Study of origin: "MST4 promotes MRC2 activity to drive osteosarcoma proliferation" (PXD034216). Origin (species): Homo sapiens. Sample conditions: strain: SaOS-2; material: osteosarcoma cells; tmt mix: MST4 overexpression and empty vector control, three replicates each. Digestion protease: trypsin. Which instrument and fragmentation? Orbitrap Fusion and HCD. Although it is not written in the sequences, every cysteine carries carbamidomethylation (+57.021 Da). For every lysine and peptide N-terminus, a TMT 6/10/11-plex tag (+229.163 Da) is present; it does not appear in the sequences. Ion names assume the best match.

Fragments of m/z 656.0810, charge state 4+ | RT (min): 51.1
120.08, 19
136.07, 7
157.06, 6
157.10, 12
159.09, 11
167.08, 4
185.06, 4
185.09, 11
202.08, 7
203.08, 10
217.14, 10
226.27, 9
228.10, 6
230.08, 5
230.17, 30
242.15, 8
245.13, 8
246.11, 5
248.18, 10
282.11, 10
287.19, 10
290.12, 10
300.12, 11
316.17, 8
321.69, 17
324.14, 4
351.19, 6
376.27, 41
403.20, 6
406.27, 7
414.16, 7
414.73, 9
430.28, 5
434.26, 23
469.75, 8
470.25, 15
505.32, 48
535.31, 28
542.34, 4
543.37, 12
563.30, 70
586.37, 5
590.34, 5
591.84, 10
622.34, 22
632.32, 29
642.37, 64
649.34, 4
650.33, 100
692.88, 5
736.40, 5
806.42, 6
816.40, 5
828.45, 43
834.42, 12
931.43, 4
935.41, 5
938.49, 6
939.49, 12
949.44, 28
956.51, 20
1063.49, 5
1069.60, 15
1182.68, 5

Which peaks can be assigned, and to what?
376.27 y1, 505.32 y2, 642.37 y3, 321.69 y3^2, 828.45 y4, 414.73 y4^2, 956.51 y5, 1069.60 y6, 535.31 y6^2, 1182.68 y7, 591.84 y7^2, 692.88 y9^2, 736.40 y10^2, 287.19 b1, 434.26 b2, 563.30 b3, 650.33 b4, 834.42 b6, 949.44 b7, 1063.49 b8, 939.49 y5-NH3, 469.75 y5-H2O^2, 470.25 y5-NH3^2, 632.32 b4-H2O, 816.40 b6-H2O, 931.43 b7-H2O, 622.34 a4, 806.42 a6, 157.10 int SP-CO, 167.08 int SP-H2O, 185.09 int SP, 202.08 int NS, 203.08 int AM, 217.14 int ML-CO, 228.10 int SSA-H2O, 230.08 int DN, 242.15 int LQ, 245.13 int ML, 246.11 int SSA, 282.11 int PSD-H2O, 290.12 int SAM, 300.12 int PSD, 316.17 int AML, 324.14 int WH, 403.20 int SAML, 414.16 int PSDN, 120.08 immonium F, 159.09 immonium W, 230.17 intact tag

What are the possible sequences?
GFESPSDNSSAMLLQWHEK
Assignment confidence: 99%
Alternatives: none

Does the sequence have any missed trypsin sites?
No missed cleavages.